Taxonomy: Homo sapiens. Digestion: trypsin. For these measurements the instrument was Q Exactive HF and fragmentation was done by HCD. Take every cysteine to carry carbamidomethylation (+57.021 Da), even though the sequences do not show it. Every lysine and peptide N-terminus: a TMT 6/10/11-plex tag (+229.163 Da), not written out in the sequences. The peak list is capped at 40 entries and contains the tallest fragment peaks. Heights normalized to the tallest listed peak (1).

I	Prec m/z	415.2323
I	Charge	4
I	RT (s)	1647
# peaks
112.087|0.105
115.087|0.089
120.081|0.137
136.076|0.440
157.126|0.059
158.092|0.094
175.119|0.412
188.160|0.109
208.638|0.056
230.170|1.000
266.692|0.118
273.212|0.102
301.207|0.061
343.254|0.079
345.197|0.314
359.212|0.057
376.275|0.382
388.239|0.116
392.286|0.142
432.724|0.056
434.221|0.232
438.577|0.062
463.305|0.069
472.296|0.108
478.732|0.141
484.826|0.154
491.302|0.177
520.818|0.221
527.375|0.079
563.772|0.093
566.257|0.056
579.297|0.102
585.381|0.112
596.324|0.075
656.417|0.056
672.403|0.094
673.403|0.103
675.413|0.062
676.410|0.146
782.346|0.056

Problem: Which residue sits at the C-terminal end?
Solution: Lysine, written K.

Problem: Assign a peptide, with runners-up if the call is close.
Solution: DAYREFDRK (99%)

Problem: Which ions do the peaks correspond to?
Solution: 230.17 whole tag | 136.08 imm(Y) | 376.28 y1 | 345.20 b1 | 120.08 imm(F) | 266.69 y2^2 | 388.24 a2 | 112.09 imm(R-17) | 579.30 b3 | 563.77 b7^2 | 438.58 y8^3 | 432.72 b5^2

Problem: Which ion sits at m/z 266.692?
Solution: The signal at m/z 266.692 is annotated y2^2: the last 2 residues (RK), charge 2+.

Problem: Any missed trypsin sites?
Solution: 2 missed, following R4 and R8.

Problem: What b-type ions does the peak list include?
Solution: b1, b3, b5 and b7.